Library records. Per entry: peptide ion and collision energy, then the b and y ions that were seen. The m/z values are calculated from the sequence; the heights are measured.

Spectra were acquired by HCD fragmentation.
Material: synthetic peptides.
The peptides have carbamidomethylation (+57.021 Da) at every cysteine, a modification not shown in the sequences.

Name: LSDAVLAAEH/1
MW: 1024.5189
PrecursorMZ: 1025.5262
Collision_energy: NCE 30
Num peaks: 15
156.077 95 y1
285.119 39 y2
316.150 29 b3
356.156 86 y3
387.187 58 b4
427.194 100 y4
486.256 82 b5
540.278 77 y5
599.340 30 b6
639.346 19 y6
670.377 38 b7
710.383 15 y7
741.414 18 b8
825.410 8 y8
870.457 12 b9

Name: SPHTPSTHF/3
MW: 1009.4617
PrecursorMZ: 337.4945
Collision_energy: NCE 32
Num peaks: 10
166.086 44 y1
294.642 19 y5++
303.145 100 y2
304.145 59 b6++
322.151 50 b3
404.193 29 y3
423.199 33 b4
491.225 38 y4
588.278 54 y5
689.325 27 y6

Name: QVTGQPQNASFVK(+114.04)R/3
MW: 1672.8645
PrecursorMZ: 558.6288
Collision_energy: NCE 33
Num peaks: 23
175.119 12 y1
228.134 13 b2
258.666 2 y3++
329.182 3 b3
332.200 3 y4++
375.716 3 y5++
386.203 10 b4
417.257 18 y2
468.257 7 y7++
514.262 26 b5
516.325 30 y3
532.286 2 y8++
580.812 67 y9++
611.315 2 b6
663.394 47 y4
723.876 2 y12++
739.373 6 b7
750.426 100 y5
821.463 43 y6
853.416 2 b8
935.506 72 y7
1063.564 7 y8
1160.617 16 y9

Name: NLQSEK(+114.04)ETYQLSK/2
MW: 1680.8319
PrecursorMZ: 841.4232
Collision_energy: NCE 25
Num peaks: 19
147.113 13 y1
228.134 28 b2
234.145 31 y2
347.229 26 y3
356.193 28 b3
443.225 15 b4
475.287 20 y4
638.351 12 y5
727.860 39 y11++
739.398 24 y6
784.402 85 y12++
814.405 13 b6
868.441 27 y7
1110.579 33 y8
1239.622 25 y9
1326.654 100 y10
1335.618 13 b10
1448.702 16 b11
1454.712 21 y11

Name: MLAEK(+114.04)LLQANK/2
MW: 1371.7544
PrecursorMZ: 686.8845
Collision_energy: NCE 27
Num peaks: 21
147.113 18 y1
245.132 56 b2
261.156 27 y2
316.169 24 b3
332.193 44 y3
445.212 11 b4
460.251 45 y4
464.782 9 y7++
529.304 15 y8++
564.822 78 y9++
573.336 42 y5
621.364 26 y10++
800.433 25 b6
913.518 27 b7
928.557 41 y7
1041.576 19 b8
1057.600 48 y8
1112.613 19 b9
1128.637 100 y9
1226.656 11 b10
1241.721 6 y10

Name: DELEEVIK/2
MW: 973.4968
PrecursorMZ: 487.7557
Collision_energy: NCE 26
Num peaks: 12
147.113 13 y1
245.077 72 b2
260.197 10 y2
358.161 8 b3
359.265 5 y3
365.721 8 y6++
488.308 18 y4
616.246 2 b5
617.350 51 y5
715.314 3 b6
730.435 100 y6
859.477 1 y7

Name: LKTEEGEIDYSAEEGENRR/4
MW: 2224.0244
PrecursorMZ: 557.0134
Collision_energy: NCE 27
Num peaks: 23
242.186 4 b2
316.167 2 y5++
380.688 3 y6++
394.195 5 b7++
404.186 4 y10+++
445.210 6 y7++
472.277 1 b4
480.223 4 y12+++
480.728 19 y8++
508.251 5 b9++
524.244 60 y9++
601.319 3 b5
605.776 59 y10++
658.341 3 b6
663.289 100 y11++
704.654 2 y18+++
719.831 21 y12++
784.353 2 y13++
787.383 29 b7
812.864 2 y14++
877.385 1 y15++
900.467 3 b8
1015.494 6 b9

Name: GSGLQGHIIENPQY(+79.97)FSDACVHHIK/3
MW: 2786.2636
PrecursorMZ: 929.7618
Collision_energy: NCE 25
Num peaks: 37
147.113 20 y1
260.197 24 y2
315.166 11 b4
397.256 29 y3
432.729 15 y7++
443.225 7 b5
500.246 5 b6
533.759 12 y9++
534.315 31 y4
602.309 8 b12++
607.293 17 y10++
633.383 10 y5
637.305 23 b7
666.339 18 b13++
728.808 14 y11++
750.389 37 b8
787.854 57 b14++
793.414 19 y6
841.363 100 y13++
863.473 31 b9
864.451 40 y7
898.385 38 y14++
904.904 11 b16++
962.417 9 b17++
962.906 28 y15++
979.478 25 y8
992.516 29 b10
1019.448 21 y16++
1066.510 35 y9
1075.990 17 y17++
1106.559 78 b11
1144.520 17 y18++
1173.030 17 y19++
1196.015 7 b21++
1213.578 39 y10
1264.544 9 b22++
1456.608 12 y11

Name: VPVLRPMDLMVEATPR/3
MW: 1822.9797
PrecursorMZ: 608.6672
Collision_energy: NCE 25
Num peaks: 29
175.119 1 y1
197.128 20 b2
272.172 8 y2
287.153 1 y5++
296.197 6 b3
336.687 24 y6++
373.219 14 y3
402.208 7 y7++
444.257 45 y4
454.755 8 b8++
511.297 24 b9++
565.382 2 b5
573.299 100 y5
576.817 44 b10++
626.351 11 b11++
630.310 2 y11++
672.367 62 y6
690.873 9 b12++
708.360 7 y12++
726.391 2 b13++
764.902 28 y13++
803.408 15 y7
814.437 72 y14++
862.963 59 y15++
908.502 6 b8
916.492 3 y8
1021.586 20 b9
1152.627 23 b10
1251.695 1 b11

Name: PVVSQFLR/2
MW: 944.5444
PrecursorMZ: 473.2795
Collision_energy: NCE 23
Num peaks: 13
175.119 3 y1
197.128 51 b2
288.203 1 y2
296.197 15 b3
383.229 2 b4
435.271 4 y3
511.287 2 b5
563.330 5 y4
650.362 36 y5
658.356 1 b6
749.430 100 y6
771.440 2 b7
848.499 15 y7

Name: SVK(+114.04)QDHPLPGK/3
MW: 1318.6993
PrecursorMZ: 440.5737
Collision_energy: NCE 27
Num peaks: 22
147.113 7 y1
187.108 23 b2
204.134 6 y2
256.166 11 y5++
301.187 64 y3
324.695 3 y6++
382.208 6 y7++
405.199 4 b6++
414.271 4 y4
429.246 8 b3
446.238 10 y8++
511.324 24 y5
558.793 6 b9++
567.307 100 y9++
587.304 4 b10++
616.841 6 y10++
648.383 4 y6
672.331 2 b5
763.410 5 y7
809.390 4 b6
891.468 2 y8
1019.527 2 b8

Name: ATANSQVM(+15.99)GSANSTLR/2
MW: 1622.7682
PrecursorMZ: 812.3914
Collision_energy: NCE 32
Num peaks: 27
173.092 17 b2
175.119 16 y1
244.129 1 b3
288.203 8 y2
358.172 11 b4
389.251 10 y3
445.204 13 b5
476.283 15 y4
476.729 3 y9++
526.264 6 y10++
573.263 8 b6
590.326 19 y5
633.809 3 y12++
661.363 26 y6
672.331 7 b7
690.830 2 y13++
726.349 3 y14++
748.395 18 y7
805.416 100 y8
819.367 2 b8
952.452 99 y9
963.420 2 b10
1051.520 61 y10
1179.579 22 y11
1266.611 24 y12
1380.654 5 y13
1451.691 2 y14

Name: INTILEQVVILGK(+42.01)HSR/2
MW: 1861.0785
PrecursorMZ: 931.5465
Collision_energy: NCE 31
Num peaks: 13
228.134 23 b2
329.182 45 b3
399.210 15 y3
442.266 21 b4
626.337 64 y5
739.421 44 y6
852.505 48 y7
911.520 18 b8
951.573 100 y8
1050.642 52 y9
1178.700 67 y10
1307.743 67 y11
1420.827 24 y12

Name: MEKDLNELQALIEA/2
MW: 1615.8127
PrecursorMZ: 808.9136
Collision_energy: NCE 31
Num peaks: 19
219.098 36 y2
261.090 15 b2
332.182 37 y3
389.185 9 b3
430.695 7 b7++
487.237 18 b8++
504.212 12 b4
516.303 7 y5
551.266 87 b9++
586.784 100 b10++
617.296 22 b5
643.326 18 b11++
731.339 19 b6
860.382 31 b7
973.466 45 b8
1101.525 24 b9
1172.562 88 b10
1285.646 69 b11
1398.730 15 b12